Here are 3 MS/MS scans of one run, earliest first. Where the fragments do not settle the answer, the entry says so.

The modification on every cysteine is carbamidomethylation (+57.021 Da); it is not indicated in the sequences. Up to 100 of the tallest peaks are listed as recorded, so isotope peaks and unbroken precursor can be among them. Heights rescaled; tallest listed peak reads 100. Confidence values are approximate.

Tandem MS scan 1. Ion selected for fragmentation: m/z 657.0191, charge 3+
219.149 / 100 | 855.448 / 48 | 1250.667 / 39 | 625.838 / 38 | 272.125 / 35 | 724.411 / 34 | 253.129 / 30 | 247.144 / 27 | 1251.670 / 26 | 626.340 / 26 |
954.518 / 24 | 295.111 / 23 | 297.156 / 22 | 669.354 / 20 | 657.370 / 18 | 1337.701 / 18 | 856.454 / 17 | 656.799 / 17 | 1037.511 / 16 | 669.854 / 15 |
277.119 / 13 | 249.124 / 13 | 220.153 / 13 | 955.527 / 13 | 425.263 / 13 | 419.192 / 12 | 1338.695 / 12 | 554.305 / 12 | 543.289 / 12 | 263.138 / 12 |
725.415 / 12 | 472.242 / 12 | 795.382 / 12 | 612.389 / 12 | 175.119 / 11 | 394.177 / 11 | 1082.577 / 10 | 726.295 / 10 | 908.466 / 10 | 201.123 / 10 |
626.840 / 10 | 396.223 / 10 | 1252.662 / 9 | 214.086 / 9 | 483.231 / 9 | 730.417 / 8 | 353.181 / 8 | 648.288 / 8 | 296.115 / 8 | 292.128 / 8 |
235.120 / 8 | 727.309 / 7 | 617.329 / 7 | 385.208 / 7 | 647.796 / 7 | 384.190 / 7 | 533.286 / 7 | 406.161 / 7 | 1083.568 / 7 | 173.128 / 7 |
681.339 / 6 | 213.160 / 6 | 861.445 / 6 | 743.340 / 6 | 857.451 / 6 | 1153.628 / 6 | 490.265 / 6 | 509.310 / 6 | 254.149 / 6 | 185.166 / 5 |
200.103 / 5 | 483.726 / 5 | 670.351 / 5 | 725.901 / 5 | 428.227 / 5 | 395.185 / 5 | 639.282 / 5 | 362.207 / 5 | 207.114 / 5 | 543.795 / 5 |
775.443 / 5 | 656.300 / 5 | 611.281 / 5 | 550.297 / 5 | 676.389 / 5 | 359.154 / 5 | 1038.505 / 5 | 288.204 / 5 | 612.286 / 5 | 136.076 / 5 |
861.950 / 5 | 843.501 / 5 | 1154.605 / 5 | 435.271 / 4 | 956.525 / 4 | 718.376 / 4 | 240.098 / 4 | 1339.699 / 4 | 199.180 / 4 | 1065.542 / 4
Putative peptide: no confident match

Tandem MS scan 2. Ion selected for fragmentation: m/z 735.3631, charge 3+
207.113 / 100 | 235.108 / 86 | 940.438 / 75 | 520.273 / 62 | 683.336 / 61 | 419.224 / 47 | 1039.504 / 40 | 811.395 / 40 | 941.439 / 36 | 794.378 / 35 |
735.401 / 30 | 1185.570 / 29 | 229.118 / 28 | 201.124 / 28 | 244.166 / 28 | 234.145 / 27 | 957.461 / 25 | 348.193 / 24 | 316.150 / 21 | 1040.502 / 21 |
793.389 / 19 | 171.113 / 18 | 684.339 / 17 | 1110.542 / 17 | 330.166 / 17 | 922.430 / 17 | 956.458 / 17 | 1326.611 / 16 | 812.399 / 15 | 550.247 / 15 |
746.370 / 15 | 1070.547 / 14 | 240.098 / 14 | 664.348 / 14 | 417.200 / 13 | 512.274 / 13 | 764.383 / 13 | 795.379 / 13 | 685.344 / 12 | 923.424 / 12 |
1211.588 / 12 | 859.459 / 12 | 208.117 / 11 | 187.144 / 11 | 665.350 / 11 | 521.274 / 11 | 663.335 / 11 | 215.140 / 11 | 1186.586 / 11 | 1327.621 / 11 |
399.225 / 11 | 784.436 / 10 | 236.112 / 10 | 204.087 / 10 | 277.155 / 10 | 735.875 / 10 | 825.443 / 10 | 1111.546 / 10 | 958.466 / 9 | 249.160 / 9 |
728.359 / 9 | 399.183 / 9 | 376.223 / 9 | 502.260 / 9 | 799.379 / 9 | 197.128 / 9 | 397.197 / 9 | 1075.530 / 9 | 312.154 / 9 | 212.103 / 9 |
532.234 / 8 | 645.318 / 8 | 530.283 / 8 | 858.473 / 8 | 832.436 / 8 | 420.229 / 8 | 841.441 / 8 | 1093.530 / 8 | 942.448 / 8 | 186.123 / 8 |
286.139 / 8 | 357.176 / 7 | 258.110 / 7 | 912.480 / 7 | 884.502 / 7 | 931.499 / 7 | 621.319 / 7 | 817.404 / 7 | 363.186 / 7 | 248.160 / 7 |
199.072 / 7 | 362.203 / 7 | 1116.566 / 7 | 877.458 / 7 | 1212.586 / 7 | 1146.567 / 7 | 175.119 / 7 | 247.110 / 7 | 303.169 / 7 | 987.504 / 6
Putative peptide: AYLSDITLDTAVEQYTGQSK as its M+1 isotope
Confidence: secure, 99%
Theoretical neutral mass: 2202.0692 Da; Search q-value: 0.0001; Order not fixed by the main ion series: A1-Y2, S4-D5, S19-K20
Labelled peaks: 171.113 internal AV, 187.144 internal IT-28, 197.128 internal IT-18, 201.124 internal LS, 207.113 a2, 208.117 a2 isotope, 215.140 internal IT, 229.118 internal DI, 234.145 y2, 235.108 b2, 236.112 b2 isotope, 240.098 internal EQ-18, 249.160 internal YL-28, 258.110 internal EQ, 277.155 internal YL, 312.154 internal DIT-18, 316.150 internal LSD, 330.166 internal DIT, 348.193 b3, 357.176 internal VEQ, 362.203 y3, 397.197 y7-18(2+), 417.200 internal SDIT, 419.224 y4, 420.229 y4 isotope, 502.260 y5-18, 520.273 y5, 521.274 y5 isotope, 550.247 b5, 645.318 b6-18, 663.335 b6, 683.336 y6, 684.339 y6 isotope, 685.344 y6 2nd isotope, 746.370 b7-18, 764.383 b7, 793.389 y7-18, 811.395 y7, 812.399 y7 isotope, 859.459 b8-18, 877.458 b8, 922.430 y8-18, 940.438 y8, 941.439 y8 isotope, 942.448 y8 2nd isotope, 1039.504 y9, 1040.502 y9 isotope, 1075.530 b10-18, 1110.542 y10, 1111.546 y10 isotope, 1146.567 b11-18, 1211.588 y11, 1212.586 y11 isotope, 1326.611 y12, 1327.621 y12 isotope

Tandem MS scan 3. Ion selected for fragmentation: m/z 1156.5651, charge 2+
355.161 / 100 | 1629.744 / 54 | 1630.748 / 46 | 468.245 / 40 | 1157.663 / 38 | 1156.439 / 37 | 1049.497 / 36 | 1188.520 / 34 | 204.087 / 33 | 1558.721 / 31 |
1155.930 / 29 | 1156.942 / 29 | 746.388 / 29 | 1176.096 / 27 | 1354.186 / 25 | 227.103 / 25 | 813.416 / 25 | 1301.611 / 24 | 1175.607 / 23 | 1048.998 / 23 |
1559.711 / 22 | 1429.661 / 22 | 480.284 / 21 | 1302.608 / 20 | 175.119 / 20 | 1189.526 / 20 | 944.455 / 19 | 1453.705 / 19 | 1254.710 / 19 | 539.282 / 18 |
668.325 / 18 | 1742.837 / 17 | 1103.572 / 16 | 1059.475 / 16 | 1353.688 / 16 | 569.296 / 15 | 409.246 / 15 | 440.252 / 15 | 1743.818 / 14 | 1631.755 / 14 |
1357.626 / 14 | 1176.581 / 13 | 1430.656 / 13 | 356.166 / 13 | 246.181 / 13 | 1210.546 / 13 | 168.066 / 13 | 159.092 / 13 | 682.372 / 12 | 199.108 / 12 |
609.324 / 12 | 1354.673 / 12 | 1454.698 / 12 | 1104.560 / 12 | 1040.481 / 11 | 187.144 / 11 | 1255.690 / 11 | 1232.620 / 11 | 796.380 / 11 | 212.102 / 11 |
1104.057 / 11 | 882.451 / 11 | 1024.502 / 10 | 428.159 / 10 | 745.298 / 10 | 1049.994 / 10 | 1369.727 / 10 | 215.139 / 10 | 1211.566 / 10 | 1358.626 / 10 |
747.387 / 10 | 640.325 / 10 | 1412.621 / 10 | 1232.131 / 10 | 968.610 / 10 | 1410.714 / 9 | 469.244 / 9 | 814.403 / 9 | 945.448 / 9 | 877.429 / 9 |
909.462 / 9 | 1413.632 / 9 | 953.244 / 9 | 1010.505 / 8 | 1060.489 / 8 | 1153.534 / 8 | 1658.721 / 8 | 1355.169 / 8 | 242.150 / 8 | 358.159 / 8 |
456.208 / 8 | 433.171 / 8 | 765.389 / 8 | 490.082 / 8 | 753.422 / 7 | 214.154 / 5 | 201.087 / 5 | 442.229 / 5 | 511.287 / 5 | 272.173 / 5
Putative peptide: ITPEQIAEQIEDMGFEAYVK as its M+1 isotope
Confidence: secure, 99%
Theoretical neutral mass: 2310.1090 Da; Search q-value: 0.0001; Order not fixed by the main ion series: I1-T2, P3-Q5, G14-F15, V19-K20
Labelled peaks: 187.144 a2, 215.139 b2, 246.181 y2, 355.161 internal PEQ, 356.166 internal PEQ isotope, 358.159 internal IED, 409.246 y3, 442.229 internal EQIA, 456.208 internal TPEQ, 468.245 internal PEQI, 480.284 y4, 539.282 internal PEQIA, 569.296 b5, 609.324 y5, 668.325 internal PEQIAE, 682.372 b6, 753.422 b7, 796.380 y7-17, 813.416 y7, 882.451 b8, 944.455 y8, 1010.505 b9, 1040.481 y18-17(2+), 1048.998 y18(2+), 1049.497 y18(2+) isotope, 1049.994 y18(2+) 2nd isotope, 1059.475 y9, 1188.520 y10, 1189.526 y10 isotope, 1301.611 y11, 1302.608 y11 isotope, 1412.621 y12-17, 1413.632 y12-17 isotope, 1429.661 y12, 1430.656 y12 isotope, 1558.721 y13, 1629.744 y14, 1630.748 y14 isotope, 1631.755 y14 2nd isotope, 1742.837 y15

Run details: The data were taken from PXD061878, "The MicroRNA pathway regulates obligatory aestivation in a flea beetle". Sample: Psylliodes chrysocephalus. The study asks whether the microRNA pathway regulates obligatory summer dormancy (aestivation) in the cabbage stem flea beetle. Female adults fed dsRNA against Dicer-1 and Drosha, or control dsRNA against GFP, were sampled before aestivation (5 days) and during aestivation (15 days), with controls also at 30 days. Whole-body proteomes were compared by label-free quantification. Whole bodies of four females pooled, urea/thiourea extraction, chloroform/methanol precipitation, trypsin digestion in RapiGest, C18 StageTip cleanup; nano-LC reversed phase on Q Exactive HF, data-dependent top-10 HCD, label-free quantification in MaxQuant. Sample details: material: whole body, adult females (pool of 4). Protease used: trypsin. Fragmentation mode: HCD.